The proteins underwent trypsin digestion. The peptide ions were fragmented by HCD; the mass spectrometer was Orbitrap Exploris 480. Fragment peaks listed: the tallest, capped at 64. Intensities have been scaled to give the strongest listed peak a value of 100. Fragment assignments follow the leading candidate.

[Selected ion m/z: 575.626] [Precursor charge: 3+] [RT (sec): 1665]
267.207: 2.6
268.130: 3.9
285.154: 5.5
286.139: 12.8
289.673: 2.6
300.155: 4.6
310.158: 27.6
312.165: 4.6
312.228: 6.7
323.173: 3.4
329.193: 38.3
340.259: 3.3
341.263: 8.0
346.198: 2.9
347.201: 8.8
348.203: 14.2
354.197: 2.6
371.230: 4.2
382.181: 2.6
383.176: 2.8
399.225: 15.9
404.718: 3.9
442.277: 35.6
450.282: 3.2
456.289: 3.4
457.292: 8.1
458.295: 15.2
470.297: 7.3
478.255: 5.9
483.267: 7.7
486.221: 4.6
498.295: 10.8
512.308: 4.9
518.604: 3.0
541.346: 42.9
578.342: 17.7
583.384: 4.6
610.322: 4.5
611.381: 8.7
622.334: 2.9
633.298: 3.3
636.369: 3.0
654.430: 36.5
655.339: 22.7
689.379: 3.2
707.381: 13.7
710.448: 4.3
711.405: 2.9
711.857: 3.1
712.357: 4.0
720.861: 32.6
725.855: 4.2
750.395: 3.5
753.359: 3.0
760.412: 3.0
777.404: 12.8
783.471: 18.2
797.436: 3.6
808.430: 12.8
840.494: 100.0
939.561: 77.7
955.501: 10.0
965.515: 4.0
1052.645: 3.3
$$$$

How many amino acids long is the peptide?
13 amino acid residues.

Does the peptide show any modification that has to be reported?
Yes, specifically biotinylation on K5.

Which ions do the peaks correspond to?
450.282 y3, 578.342 y5, 289.673 y5^2, 707.381 y6, 354.197 y6^2, 808.430 y7, 404.718 y7^2, 955.501 y8, 478.255 y8^2, 655.339 y9^2, 720.861 y10^2, 777.404 y11^2, 518.604 y11^3, 285.154 b3, 689.379 y6-H2O, 711.857 y10-H2O^2, 712.357 y10-NH3^2, 268.130 b3-NH3

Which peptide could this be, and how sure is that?
GNIMK(+226.08)FTEGAFRK 90%